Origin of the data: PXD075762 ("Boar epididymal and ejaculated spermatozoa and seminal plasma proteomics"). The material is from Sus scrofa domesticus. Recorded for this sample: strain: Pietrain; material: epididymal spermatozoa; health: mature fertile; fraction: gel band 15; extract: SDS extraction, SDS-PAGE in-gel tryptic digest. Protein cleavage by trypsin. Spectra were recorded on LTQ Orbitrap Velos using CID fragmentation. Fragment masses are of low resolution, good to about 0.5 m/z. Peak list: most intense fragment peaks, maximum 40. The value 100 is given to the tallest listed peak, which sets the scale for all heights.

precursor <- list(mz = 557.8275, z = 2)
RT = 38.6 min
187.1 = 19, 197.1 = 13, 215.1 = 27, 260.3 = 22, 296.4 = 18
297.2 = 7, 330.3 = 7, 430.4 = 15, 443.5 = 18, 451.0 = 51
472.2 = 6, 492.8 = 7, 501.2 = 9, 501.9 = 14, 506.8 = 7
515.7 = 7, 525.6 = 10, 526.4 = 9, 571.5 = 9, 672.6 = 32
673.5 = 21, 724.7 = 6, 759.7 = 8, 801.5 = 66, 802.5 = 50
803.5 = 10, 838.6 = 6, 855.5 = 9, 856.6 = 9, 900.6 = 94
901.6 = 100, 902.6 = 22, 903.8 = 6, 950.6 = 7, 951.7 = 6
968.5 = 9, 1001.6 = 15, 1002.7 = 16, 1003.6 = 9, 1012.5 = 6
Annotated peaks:
ion	m/z
a2	187.1
b2-H2O	197.1
b2	215.1
y2	260.3
b3-H2O	296.4
y4	430.4
b4	443.5
y8(2+)	451.0
y9(2+)	501.2
y6	672.6
y7	801.5
b8-NH3	838.6
b8	855.5
y8	900.6
b9-H2O	950.6
b9	968.5
y9	1001.6
Suggested sequence: ITVENQGILK 99%
Modified residues: none
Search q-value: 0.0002
Neutral mass: 1113.640 Da
Residues whose order the peaks leave open: N5-Q6, G7-I8